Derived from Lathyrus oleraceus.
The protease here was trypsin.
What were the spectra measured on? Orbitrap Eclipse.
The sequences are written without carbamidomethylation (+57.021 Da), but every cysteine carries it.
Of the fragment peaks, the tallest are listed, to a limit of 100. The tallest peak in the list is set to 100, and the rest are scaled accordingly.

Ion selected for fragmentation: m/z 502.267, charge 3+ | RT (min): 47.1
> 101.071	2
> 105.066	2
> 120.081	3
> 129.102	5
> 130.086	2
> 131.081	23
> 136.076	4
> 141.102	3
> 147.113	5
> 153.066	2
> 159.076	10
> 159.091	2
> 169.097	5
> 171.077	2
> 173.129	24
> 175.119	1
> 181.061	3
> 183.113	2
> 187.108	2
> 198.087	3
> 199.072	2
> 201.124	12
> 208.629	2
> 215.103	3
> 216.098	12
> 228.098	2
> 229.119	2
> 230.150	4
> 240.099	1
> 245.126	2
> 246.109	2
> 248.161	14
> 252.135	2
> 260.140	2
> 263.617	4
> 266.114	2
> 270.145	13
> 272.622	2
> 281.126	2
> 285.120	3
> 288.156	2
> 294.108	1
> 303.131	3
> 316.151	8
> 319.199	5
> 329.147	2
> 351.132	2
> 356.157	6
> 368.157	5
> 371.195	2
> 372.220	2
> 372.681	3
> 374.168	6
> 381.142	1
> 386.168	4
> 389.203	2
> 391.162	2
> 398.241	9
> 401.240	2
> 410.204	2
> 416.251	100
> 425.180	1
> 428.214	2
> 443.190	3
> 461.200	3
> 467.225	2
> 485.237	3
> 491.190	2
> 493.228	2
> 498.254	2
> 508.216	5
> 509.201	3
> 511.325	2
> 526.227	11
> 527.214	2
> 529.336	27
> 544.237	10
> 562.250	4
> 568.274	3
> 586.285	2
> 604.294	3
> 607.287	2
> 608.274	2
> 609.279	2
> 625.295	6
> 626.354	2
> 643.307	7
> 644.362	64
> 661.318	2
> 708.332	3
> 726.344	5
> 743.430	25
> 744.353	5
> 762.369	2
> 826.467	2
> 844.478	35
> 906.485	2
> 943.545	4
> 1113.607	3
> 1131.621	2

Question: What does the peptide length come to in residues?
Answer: 15 residues long.

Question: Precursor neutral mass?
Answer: 1503.779 Da, from (m/z − 1.00728) × 3.

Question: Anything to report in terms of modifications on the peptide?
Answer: No modifications to list.

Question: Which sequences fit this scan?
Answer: SASQSTVTVDIPATK (prob. 0.99)

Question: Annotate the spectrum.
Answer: [(147.113, "y1"), (248.161, "y2"), (319.199, "y3"), (416.251, "y4"), (208.629, "y4 2+"), (529.336, "y5"), (644.362, "y6"), (743.430, "y7"), (372.220, "y7 2+"), (844.478, "y8"), (943.545, "y9"), (1131.621, "y11"), (159.076, "b2"), (246.109, "b3"), (374.168, "b4"), (461.200, "b5"), (562.250, "b6"), (661.318, "b7"), (762.369, "b8"), (129.102, "y1-H2O"), (130.086, "y1-NH3"), (230.150, "y2-H2O"), (398.241, "y4-H2O"), (511.325, "y5-H2O"), (626.354, "y6-H2O"), (826.467, "y8-H2O"), (1113.607, "y11-H2O"), (228.098, "b3-H2O"), (356.157, "b4-H2O"), (443.190, "b5-H2O"), (544.237, "b6-H2O"), (643.307, "b7-H2O"), (744.353, "b8-H2O"), (131.081, "a2"), (141.102, "internal PA-CO"), (169.097, "internal PA"), (173.129, "internal TV-CO"), (183.113, "internal TV-H2O"), (187.108, "internal VD-CO"), (198.087, "internal SQ-H2O"), (201.124, "internal TV"), (215.103, "internal VD"), (216.098, "internal SQ"), (229.119, "internal DI"), (252.135, "internal PAT-H2O"), (270.145, "internal PAT"), (285.120, "internal SQS-H2O"), (288.156, "internal STV"), (303.131, "internal SQS"), (316.151, "internal TVD"), (389.203, "internal STVT"), (401.240, "internal TVTV"), (101.071, "Q immonium")]

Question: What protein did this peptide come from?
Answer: Protein TIC 40, chloroplastic (TIC40, Q8GT66, Pisum sativum), residues 185 to 199; number of other genes with the same peptide: 1.